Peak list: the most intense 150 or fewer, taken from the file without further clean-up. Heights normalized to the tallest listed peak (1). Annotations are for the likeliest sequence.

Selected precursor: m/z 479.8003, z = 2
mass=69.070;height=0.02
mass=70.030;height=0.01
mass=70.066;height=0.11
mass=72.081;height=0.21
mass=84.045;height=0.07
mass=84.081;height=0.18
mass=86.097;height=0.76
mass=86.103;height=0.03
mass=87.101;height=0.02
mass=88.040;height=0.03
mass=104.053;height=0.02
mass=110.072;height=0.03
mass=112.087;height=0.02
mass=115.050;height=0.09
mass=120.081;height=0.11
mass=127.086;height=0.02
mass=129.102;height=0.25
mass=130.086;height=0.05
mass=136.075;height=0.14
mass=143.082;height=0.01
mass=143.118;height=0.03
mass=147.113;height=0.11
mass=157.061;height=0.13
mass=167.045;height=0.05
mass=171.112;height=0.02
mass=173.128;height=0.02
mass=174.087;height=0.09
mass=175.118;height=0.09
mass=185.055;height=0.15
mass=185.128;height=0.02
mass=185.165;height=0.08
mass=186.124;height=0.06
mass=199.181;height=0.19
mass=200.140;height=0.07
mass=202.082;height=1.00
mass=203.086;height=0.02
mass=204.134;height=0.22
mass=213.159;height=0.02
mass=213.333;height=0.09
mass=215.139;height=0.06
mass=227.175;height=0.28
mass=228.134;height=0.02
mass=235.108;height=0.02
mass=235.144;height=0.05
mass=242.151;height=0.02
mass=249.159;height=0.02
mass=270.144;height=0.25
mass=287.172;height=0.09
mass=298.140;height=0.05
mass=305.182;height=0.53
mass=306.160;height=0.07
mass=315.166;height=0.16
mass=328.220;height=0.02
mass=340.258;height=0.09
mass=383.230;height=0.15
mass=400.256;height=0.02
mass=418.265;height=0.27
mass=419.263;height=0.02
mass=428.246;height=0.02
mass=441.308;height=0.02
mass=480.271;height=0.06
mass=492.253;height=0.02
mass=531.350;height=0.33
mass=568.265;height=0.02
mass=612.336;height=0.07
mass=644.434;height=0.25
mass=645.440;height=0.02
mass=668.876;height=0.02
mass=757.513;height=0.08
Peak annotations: 147.11 y1 | 204.13 y2 | 305.18 y3 | 418.27 y4 | 531.35 y5 | 644.43 y6 | 757.51 y7 | 202.08 b2 | 315.17 b3 | 428.25 b4 | 129.10 y1-H2O | 130.09 y1-NH3 | 186.12 y2-H2O | 400.26 y4-H2O | 185.06 b2-NH3 | 298.14 b3-NH3 | 174.09 a2 | 287.17 a3 | 199.18 int(II-CO) | 200.14 int(NI-CO) | 215.14 int(IT) | 227.18 int(II) | 228.13 int(NI) | 328.22 int(IIT) | 340.26 int(III) | 441.31 int(IIIT) | 84.08 imm(K-NH3) | 86.10 imm(L/I) | 87.10 imm(L/I) iso1 | 203.09 b2 iso1 | 645.44 y6 iso1
Candidate sequences:
#1 SNIIIITGK (99%)
Calculated monoisotopic mass: 957.5859 Da
Mass error: +0.2 ppm
Backbone bonds with an ion: 7 of 8
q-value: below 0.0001
Protein's organism: Dreissena polymorpha
Measured neutral mass: 957.586 Da
Order not shown by the fragments: S1-N2

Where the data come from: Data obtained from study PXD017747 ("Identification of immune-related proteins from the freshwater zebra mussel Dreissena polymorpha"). Sampled organism(s): Dreissena polymorpha. Protein digestion was performed with trypsin. Acquisition was done on Q Exactive HF.